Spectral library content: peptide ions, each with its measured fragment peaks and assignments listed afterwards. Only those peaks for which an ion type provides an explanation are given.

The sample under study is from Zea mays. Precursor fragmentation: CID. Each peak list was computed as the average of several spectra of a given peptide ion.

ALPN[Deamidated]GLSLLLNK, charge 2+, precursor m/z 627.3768
pk 261.150 38 "y2"
pk 374.233 49 "y3"
pk 470.216 30 "int PN[Deamidated]GLS"
pk 487.316 59 "y4"
pk 526.302 41 "y10-H2O^2"
pk 535.308 999 "y10^2"
pk 591.850 30 "y11^2"
pk 600.400 38 "y5"
pk 687.430 175 "y6"
pk 800.514 41 "y7"
pk 857.533 143 "y8"
pk 972.560 243 "y9"
pk 1069.611 249 "y10"
Probability: 99%

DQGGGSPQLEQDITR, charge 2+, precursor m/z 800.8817
pk 244.085 65 "b2"
pk 276.162 67 "y2"
pk 301.107 93 "b3"
pk 415.150 179 "b5"
pk 474.185 69 "a6"
pk 484.171 243 "b6-H2O"
pk 485.153 149 "b6-NH3"
pk 502.182 457 "b6"
pk 504.271 184 "y4"
pk 550.284 337 "y9^2"
pk 632.326 372 "y5"
pk 670.325 83 "y13-H2O^2"
pk 679.331 341 "y13^2"
pk 710.261 71 "b8-NH3"
pk 727.287 173 "b8"
pk 743.358 83 "y14^2"
pk 761.369 488 "y6"
pk 791.864 324 "p-H2O^2"
pk 792.361 411 "p-NH3^2"
pk 822.363 82 "b9-H2O"
pk 840.372 216 "b9"
pk 874.451 318 "y7"
pk 969.411 114 "b10"
pk 970.414 118 "b10 13C"
pk 1002.513 96 "y8"
pk 1099.561 999 "y9"
pk 1186.598 129 "y10"
pk 1243.618 66 "y11"
pk 1357.661 130 "y13"
Probability: 99%

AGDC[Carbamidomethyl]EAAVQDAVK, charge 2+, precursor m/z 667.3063
pk 246.184 55 "y2"
pk 404.119 58 "b4"
pk 476.134 76 "int DC[Carbamidomethyl]EA"
pk 533.157 214 "b5"
pk 560.298 236 "y5"
pk 586.182 120 "b6-H2O"
pk 594.258 119 "y11-H2O^2"
pk 603.270 228 "y11^2"
pk 604.191 78 "b6"
pk 642.335 72 "y6-NH3"
pk 659.360 612 "y6"
pk 675.224 232 "b7"
pk 730.399 631 "y7"
pk 801.432 999 "y8"
pk 902.359 134 "b9"
pk 912.464 69 "y9-H2O"
pk 930.482 389 "y9"
pk 1090.522 134 "y10"
pk 1187.525 60 "b12"
pk 1205.536 96 "y11"
Probability: 99%

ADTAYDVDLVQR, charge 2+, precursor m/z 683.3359
pk 270.108 227 "b3-H2O"
pk 288.118 168 "b3"
pk 303.173 58 "y2"
pk 341.137 141 "b4-H2O"
pk 350.129 65 "int AYD"
pk 359.151 159 "b4"
pk 402.242 137 "y3"
pk 413.715 58 "y7-H2O^2"
pk 449.198 88 "int AYDV"
pk 504.202 92 "b5-H2O"
pk 515.322 245 "y4"
pk 522.210 157 "b5"
pk 619.229 57 "b6-H2O"
pk 630.350 430 "y5"
pk 631.346 86 "y5 13C"
pk 637.237 81 "b6"
pk 674.330 139 "p-H2O^2"
pk 674.828 202 "p-H2O^2 13C"
pk 675.320 96 "p-H2O^2 13C2"
pk 729.413 515 "y6"
pk 844.440 999 "y7"
pk 989.486 59 "y8-H2O"
pk 1007.497 883 "y8"
pk 1078.538 234 "y9"
Probability: 99%

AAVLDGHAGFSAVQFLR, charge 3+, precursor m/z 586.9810
pk 284.188 74 "int AVL"
pk 418.236 108 "y3-NH3"
pk 546.290 126 "y4-NH3"
pk 563.320 964 "y4"
pk 616.822 312 "y11^2"
pk 645.331 209 "y12^2"
pk 662.388 401 "y5"
pk 664.335 127 "b7"
pk 702.844 640 "y13^2"
pk 733.422 321 "y6"
pk 750.380 182 "y14-H2O^2"
pk 759.383 999 "y14^2"
pk 808.919 690 "y15^2"
pk 820.455 370 "y7"
pk 967.526 249 "y8"
pk 1024.541 710 "y9"
pk 1026.487 61 "b11"
pk 1095.582 521 "y10"
Probability: 99%